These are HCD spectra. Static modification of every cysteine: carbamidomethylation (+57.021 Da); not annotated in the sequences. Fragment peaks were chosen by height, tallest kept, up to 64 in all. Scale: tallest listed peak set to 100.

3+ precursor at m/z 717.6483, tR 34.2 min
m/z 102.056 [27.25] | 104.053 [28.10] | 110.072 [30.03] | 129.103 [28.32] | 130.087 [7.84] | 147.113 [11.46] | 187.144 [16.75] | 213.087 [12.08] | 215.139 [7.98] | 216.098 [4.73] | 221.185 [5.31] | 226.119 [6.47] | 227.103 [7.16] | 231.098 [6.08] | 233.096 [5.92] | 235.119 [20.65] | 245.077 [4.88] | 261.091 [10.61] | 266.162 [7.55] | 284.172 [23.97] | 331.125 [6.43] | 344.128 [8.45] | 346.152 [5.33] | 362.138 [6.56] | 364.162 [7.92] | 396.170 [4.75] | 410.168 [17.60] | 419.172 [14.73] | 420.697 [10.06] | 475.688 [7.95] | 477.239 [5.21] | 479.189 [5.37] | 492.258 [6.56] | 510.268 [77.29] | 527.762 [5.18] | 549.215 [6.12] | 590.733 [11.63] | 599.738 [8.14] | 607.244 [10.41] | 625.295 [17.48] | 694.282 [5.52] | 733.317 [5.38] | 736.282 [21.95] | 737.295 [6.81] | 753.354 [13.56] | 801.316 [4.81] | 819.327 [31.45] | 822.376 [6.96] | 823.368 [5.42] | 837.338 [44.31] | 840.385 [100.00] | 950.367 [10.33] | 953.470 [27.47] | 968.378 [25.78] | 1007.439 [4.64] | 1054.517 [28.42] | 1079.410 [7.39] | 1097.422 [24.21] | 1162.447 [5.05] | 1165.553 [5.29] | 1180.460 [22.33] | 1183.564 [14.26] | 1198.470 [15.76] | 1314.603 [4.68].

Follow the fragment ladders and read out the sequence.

Precursor record: m/z 717.6483 | charge 3+ | neutral mass 2149.923 Da.

y series, read from the C-terminus, starting from water plus a proton (19.018):
y1 147.113: +128.095 = K
y2 284.172: +137.059 = H
y4 510.268: +226.096 = maybe E + P; order not shown
y5 625.295: +115.027 = D
y6 753.354: +128.059 = Q
y7 840.385: +87.031 = S
y8 953.470: +113.085 = L/I
y9 1054.517: +101.047 = T
y10 1183.564: +129.047 = E
y11 1314.603: +131.039 = M
Step from the final y ion to the whole peptide (MH+): 836.33 = an unresolved gap

b ions: N-terminus first, starting mass one proton (1.007):
b2 235.119: +234.112 = maybe A + Y, or F + S, or H + P; order not shown
b3 364.162: +129.043 = E
b4 479.189: +115.027 = D
b5 607.244: +128.055 = Q
b7 837.338: +230.094 = maybe E + T, or M + V; order not shown
b8 968.378: +131.040 = M
b9 1097.422: +129.044 = E
b10 1198.470: +101.048 = T

Result: [gap 234.112]EDQ[gap 230.094]METLSQD[gap 226.096]HK, incomplete where a mass is shown. Mass does not tell L from I, so L stands for either.

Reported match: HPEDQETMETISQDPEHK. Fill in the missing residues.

The gap of 234.112 is HP, calculated 234.112.
The gap of 230.094 is ET, calculated 230.090.
The gap of 226.096 is PE, calculated 226.095.
Total: 2149.922 Da calculated, 2149.923 Da from the precursor.

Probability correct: 99%
Labelled peaks: 840.385 y7 | 510.268 y4 | 837.338 b7 | 819.327 b7-H2O | 110.072 imm(H) | 1054.517 y9 | 129.103 y1-H2O | 104.053 imm(M) | 953.470 y8 | 102.056 imm(E) | 968.378 b8 | 1097.422 b9 | 284.172 y2 | 1180.460 b10-H2O | 235.119 b2 | 410.168 b7-H2O^2 | 625.295 y5 | 187.144 TI-CO internal | 1198.470 b10 | 419.172 b7^2 | 1183.564 y10 | 753.354 y6 | 213.087 DP internal | 590.733 b10-H2O^2 | 147.113 y1 | 261.091 ME internal | 607.244 b5 | 950.367 b8-H2O | 420.697 y7^2 | 344.128 ETM-H2O internal | 599.738 b10^2 | 215.139 TI internal | 475.688 b8-H2O^2 | 364.162 b3 | 130.087 y1-NH3 | 266.162 y2-H2O | 1079.410 b9-H2O | 227.103 PE internal | 822.376 y7-H2O | 362.138 ETM internal | 492.258 y4-H2O | 331.125 SQD internal | 549.215 b9^2 | 231.098 ET internal | 233.096 TM internal | 479.189 b4 | 346.152 b3-H2O | 1165.553 y10-H2O | 477.239 y8^2 | 527.762 y9^2 | 245.077 ED internal | 216.098 SQ internal | 1314.603 y11 | 1007.439 y17^2